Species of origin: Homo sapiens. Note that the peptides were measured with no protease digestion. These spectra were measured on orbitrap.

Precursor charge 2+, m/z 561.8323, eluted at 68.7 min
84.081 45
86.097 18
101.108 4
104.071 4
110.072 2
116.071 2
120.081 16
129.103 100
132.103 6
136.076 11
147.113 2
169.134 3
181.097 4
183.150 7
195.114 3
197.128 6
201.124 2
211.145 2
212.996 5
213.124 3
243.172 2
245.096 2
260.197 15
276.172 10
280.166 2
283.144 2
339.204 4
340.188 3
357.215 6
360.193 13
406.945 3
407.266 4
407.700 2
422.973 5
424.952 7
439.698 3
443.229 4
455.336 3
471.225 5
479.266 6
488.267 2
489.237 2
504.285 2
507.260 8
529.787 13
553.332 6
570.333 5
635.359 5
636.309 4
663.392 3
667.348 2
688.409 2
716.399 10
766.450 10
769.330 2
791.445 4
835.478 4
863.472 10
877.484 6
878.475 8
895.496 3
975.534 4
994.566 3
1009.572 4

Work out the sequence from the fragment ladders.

Charge 2+ and m/z 561.8323 put the neutral mass of the precursor at 1121.650 Da.

Start at 19.018 (water plus a proton) and follow the y series from the C-terminus:
y1 132.103: +113.085 = L/I
y2 260.197: +128.094 = K
y3 407.266: +147.069 = F
y4 570.333: +163.067 = Y
y6 766.450: +196.117 = tentatively P + V, order unknown
y7 895.496: +129.046 = E
y8 994.566: +99.070 = V
The gap from the last y ion to the whole peptide (MH+) is 128.09, which corresponds to K

b ions, from the N-terminus, starting at a proton (1.007):
b ion 357.215: +356.208 = a gap, left open
b ion 553.332: +196.117 = tentatively P + V, order unknown
b ion 716.399: +163.067 = Y
b ion 863.472: +147.073 = F
Subtracting water and the last b ion from MH+: 241.17 = tentatively K + L/I, order unknown

Reading, N- to C-terminus: KVE[gap 196.117]YFKL (unresolved stretches are given as masses). L is written for L/I.

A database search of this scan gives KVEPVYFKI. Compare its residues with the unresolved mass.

Gap 196.117 -> PV (196.121)
The whole peptide comes to 1121.648 Da, against 1121.650 measured.

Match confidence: 99%
Annotation: 132.103 is y1 | 260.197 is y2 | 407.266 is y3 | 570.333 is y4 | 766.450 is y6 | 895.496 is y7 | 994.566 is y8 | 357.215 is b3 | 553.332 is b5 | 716.399 is b6 | 863.472 is b7 | 243.172 is y2-NH3 | 877.484 is y7-H2O | 878.475 is y7-NH3 | 211.145 is b2-NH3 | 339.204 is b3-H2O | 340.188 is b3-NH3 | 101.108 is a1 | 688.409 is a6 | 835.478 is a7 | 360.193 is PVY internal | 489.237 is EPVY internal | 507.260 is PVYF internal | 635.359 is PVYFK internal | 84.081 is K-NH3 immonium | 86.097 is L/I immonium | 120.081 is F immonium | 136.076 is Y immonium